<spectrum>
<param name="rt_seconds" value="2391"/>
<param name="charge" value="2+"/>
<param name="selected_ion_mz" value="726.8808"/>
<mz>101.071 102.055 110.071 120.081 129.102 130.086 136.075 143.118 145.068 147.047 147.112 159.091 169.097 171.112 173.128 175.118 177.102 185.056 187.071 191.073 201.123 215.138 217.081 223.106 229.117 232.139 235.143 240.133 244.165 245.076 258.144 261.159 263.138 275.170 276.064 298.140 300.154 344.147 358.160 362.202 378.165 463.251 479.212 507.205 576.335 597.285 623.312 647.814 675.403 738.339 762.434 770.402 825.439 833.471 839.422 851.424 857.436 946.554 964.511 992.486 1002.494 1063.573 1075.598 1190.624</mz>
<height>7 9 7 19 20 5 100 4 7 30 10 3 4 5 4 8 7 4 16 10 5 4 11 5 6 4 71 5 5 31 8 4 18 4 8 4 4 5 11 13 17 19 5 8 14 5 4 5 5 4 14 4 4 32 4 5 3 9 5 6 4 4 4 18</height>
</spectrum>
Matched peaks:
y1 +K	147.112
y2 +Q	275.170
y3 +S	362.202
y4 +T	463.251
y5 +L	576.335
y6 +V	675.403
y7 +S	762.434
y8 +A	833.471
y9 +I	946.554
y10 +E	1075.598
y11 +D	1190.624
b2 +YV	263.138
b3 +D	378.165
b4 +E	507.205
y1-H2O	129.102
y1-NH3	130.086
y2-NH3	258.144
a2	235.143
a4	479.212
internal LT	215.138
internal DE-CO	217.081
internal DE	245.076
internal VDE	344.147
internal DEI	358.160
Imm-Q	101.071
Imm-E	102.055
Imm-Y	136.075
Proposed peptide: YVDEIASVLTSQK [high]
Molecular formula: C64H105N15O23; Calculated mass: 1451.7508 Da; Source protein: Xaa-Pro dipeptidase (PEPD, P12955); Position in protein: 128-140; Species: Homo sapiens; Neutral mass: 1451.747 Da; Residues whose order the peaks leave open: Y1-V2

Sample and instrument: The specimen is from Homo sapiens. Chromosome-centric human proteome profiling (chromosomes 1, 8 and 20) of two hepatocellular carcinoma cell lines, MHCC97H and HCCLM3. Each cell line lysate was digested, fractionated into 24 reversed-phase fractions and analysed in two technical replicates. Tandem mass spectra were obtained by HCD.